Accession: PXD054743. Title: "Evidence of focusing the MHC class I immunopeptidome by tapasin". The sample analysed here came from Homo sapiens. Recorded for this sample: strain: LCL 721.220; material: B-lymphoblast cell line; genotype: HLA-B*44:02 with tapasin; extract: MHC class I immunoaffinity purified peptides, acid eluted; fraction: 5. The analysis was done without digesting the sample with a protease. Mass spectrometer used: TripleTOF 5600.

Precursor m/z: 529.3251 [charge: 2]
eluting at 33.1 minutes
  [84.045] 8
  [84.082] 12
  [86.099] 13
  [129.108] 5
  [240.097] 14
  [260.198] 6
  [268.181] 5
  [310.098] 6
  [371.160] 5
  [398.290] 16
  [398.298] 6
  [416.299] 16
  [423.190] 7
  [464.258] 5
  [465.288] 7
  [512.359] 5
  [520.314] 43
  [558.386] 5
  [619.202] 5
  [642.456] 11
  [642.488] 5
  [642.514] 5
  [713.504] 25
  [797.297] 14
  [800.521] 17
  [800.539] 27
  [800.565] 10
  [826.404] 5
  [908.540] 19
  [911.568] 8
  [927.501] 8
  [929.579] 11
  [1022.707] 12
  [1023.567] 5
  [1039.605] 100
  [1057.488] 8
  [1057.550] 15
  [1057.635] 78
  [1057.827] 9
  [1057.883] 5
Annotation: 260.20 is y2+ +KL; 416.30 is y3+ +R; 642.46 is y5+ +LI; 713.50 is y6+ +A; 800.54 is y7+ +S; 929.58 is y8+ +E; 465.29 is y8++; 398.29 is y3-H2O+; 512.36 is y4-NH3+; 911.57 is y8-H2O+; 240.10 is b2-H2O+; 908.54 is b8-H2O+; 520.31 is prec-H2O++; 1057.64 is prec+; 84.05 is imm(E-H2O); 84.08 is imm(K-NH3); 86.10 is imm(L/I)
Likeliest peptide: QESALIRKL
Match probability: 0.99
Mods: none; Error: +6.1 ppm; Bond coverage: 6 of 8; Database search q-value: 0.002; Species: Homo sapiens